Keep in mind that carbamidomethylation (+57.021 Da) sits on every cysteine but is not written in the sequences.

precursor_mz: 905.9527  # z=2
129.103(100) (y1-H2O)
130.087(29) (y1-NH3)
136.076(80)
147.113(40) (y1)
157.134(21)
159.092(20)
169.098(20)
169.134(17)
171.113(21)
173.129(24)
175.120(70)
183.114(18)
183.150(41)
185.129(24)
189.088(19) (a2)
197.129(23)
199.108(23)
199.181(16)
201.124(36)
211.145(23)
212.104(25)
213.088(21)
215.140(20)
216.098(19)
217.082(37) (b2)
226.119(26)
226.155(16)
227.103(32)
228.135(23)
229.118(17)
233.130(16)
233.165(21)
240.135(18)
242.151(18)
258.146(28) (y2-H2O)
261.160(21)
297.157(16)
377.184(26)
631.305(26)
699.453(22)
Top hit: SEADLFNIQQEFIEK (60%)
Neutral mass: 1809.891 Da

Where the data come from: The study covers Rattus norvegicus and Cavia porcellus. Conditions of this sample: run type: fraction series; material: cochlea (whole tissue); health: healthy; extract: SDS-PAGE in-gel trypsin digest; fraction: gel slice 4. Peptides were generated by digestion with trypsin. Fragment spectra were generated by HCD and measured on Q Exactive.